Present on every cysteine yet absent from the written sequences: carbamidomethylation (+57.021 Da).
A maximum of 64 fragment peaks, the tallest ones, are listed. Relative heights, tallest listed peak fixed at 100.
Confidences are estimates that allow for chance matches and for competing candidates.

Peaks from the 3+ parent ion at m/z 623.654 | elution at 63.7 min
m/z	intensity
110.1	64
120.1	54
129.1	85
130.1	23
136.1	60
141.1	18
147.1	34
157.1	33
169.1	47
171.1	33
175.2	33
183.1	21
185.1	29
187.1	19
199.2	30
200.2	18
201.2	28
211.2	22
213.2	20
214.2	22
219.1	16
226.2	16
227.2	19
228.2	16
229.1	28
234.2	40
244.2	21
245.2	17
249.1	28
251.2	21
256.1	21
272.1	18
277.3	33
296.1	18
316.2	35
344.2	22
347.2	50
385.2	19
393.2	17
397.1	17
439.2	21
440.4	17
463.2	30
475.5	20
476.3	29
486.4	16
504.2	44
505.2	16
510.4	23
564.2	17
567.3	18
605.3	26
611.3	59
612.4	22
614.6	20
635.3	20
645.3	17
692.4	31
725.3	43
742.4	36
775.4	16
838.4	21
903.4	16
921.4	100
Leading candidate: GVVETPAFM(ox)PVGTYGTVK - confident
Mods: oxidation on M9
Chemical formula: C85H133N19O26S
Monoisotopic mass: 1867.9390 Da
Share of listed intensity explained: 31%
Measured neutral mass: 1867.940 Da
Ions assigned: 147.1 = y1 | 347.2 = y3 | 567.3 = y5 | 725.3 = y7 | 921.4 = y9 | 692.4 = y13^2 | 157.1 = b2 | 256.1 = b3 | 385.2 = b4 | 229.1 = y2-17 | 129.1 = a2 or y1-18 | 120.1 = Imm-F | 136.1 = Imm-Y

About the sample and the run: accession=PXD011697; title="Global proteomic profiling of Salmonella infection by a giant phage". The sample under study is from Salmonella phage SPN3US. Conditions of this sample: material: cells; medium: M9CA medium with glucose. Proteolytic enzyme: trypsin. Mass spectrometer used: Orbitrap Fusion Lumos. Low-resolution MS/MS; allow 0.5 m/z on fragment masses.